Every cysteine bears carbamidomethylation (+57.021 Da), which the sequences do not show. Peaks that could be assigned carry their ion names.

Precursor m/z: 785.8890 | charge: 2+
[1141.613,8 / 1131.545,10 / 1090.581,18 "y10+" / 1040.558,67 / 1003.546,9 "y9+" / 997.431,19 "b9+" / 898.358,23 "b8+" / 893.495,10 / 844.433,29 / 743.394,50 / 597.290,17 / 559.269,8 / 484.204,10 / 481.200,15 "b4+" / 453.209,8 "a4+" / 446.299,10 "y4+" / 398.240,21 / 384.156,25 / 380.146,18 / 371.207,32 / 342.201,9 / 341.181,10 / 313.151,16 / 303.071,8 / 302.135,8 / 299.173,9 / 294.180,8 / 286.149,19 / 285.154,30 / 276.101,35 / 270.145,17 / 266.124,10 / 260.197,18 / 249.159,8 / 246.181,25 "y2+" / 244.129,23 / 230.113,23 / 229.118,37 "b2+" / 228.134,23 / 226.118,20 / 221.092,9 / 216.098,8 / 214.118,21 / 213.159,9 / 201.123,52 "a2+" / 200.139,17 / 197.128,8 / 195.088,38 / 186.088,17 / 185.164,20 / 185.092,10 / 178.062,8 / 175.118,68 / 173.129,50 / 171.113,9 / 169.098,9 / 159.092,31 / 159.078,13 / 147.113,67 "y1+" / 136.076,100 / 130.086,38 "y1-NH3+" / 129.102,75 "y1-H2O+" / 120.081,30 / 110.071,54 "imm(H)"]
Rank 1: DLDHSSENVQSIVK
Posterior probability: 99%
Close rivals: nothing close
Chemical formula: C65H107N19O26
Calculated mass: 1569.7635 Da
Share of listed intensity explained: 30%
Backbone bonds with an ion: 8 of 13
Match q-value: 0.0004
Order taken from the database: D1-L2, D3-H4, S6-N8, S11-I12

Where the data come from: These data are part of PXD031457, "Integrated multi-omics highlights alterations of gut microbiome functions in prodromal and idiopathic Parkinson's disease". Sample conditions: organism: human gut metagenome; material: feces. Proteins were subjected to digestion with trypsin. MS instrument: Q Exactive HF.